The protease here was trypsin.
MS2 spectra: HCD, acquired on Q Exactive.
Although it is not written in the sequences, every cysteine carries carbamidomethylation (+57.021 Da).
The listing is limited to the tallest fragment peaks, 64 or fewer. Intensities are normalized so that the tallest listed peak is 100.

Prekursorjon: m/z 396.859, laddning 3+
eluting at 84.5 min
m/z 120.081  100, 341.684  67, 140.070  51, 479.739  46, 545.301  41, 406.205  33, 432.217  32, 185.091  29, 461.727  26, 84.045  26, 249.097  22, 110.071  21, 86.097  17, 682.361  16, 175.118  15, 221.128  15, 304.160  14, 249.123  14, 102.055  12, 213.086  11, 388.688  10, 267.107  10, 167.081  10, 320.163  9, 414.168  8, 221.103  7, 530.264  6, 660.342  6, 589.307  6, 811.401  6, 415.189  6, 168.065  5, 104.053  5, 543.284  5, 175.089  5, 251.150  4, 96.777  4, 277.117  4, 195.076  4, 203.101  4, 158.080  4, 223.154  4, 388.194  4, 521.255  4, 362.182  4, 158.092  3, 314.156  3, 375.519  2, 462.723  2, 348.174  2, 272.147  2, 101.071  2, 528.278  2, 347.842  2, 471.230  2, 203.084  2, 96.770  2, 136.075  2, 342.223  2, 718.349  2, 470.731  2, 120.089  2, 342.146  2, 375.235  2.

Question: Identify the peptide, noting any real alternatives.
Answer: ETFEHLQER (secure, 99%)

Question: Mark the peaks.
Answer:
120.081: immonium F
341.684: y5++
479.739: y7++
545.301: y4
406.205: y6++
432.217: y3
84.045: immonium E-H2O
249.097: internal EH-H2O
110.071: immonium H
86.097: immonium L/I
682.361: y5
175.118: y1
221.128: internal TF-CO
304.160: y2
249.123: internal TF
102.055: a1
213.086: b2-H2O
267.107: internal EH
320.163: y7+++
530.264: y8++
811.401: y6
415.189: y3-NH3
251.150: internal HL
277.117: internal FE
203.101: a2
223.154: internal HL-CO
521.255: y8-H2O++
158.092: y1-NH3
101.071: immonium Q
528.278: y4-NH3
471.230: y7-NH3++
470.731: y7-H2O++